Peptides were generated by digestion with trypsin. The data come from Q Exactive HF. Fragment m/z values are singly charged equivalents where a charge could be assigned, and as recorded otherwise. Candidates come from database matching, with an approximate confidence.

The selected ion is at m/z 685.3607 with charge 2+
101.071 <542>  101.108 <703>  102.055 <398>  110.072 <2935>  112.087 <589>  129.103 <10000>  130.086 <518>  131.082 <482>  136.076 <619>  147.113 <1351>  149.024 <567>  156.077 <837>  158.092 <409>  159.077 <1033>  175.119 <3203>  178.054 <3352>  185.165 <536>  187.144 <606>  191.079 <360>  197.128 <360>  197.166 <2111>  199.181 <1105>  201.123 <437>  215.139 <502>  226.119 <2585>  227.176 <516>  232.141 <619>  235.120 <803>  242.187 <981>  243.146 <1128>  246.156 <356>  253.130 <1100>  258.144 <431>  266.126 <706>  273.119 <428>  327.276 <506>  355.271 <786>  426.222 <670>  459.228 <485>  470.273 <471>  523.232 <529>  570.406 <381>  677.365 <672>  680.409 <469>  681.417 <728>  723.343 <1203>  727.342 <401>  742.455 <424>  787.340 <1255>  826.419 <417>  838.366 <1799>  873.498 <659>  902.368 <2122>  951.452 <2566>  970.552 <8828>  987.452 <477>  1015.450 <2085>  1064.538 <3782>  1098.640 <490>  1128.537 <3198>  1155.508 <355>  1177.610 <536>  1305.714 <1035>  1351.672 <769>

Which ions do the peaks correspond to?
{"101.108": "a1", "112.087": "imm. R-NH3", "136.076": "imm. Y", "158.092": "y1-NH3", "175.119": "y1", "242.187": "b2", "327.276": "a3", "355.271": "b3", "459.228": "y5-CH4SO", "523.232": "y5", "723.343": "y7-CH4SO", "787.340": "y7", "838.366": "y8-CH4SO", "902.368": "y8", "951.452": "y9-CH4SO", "1015.450": "y9", "1064.538": "y10-CH4SO", "1128.537": "y10"}

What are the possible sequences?
KIIIDTYGGM[+15.9949]SR (prob. 99%)

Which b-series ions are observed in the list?
b2 and b3.

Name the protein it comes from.
S-adenosylmethionine synthase (metK, A0ABY3ZBU8), residues 263 to 274.